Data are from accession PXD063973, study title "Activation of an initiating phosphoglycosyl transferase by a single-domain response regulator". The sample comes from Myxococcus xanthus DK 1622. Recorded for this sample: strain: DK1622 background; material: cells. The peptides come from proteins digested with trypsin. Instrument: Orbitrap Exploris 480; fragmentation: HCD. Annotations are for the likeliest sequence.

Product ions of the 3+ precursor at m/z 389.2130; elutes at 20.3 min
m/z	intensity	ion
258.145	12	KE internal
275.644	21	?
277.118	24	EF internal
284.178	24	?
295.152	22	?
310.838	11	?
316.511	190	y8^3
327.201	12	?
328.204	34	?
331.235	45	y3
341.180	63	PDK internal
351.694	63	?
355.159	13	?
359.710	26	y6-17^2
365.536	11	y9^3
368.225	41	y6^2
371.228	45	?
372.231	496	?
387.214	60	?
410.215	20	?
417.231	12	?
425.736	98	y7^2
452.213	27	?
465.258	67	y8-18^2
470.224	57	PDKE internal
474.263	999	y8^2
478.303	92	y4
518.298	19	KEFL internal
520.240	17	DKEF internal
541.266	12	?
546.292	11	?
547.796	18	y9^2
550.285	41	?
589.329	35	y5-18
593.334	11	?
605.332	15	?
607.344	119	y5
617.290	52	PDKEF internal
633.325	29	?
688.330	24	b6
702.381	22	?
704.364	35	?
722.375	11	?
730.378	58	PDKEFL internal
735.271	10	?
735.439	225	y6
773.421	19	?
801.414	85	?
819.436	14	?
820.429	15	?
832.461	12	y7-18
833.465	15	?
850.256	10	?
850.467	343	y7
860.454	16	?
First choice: AFPDKEFLAK (confident)
Molecular formula: C56H84N12O15
Theoretical neutral mass: 1164.6179 Da
Matched intensity: 68%
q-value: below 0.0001
Source protein: Serine-threonine protein kinase (MXAN_1088, Q1DDC5)
Location: 495-504
Measured neutral mass: 1164.617 Da
Order taken from the database: L8-K10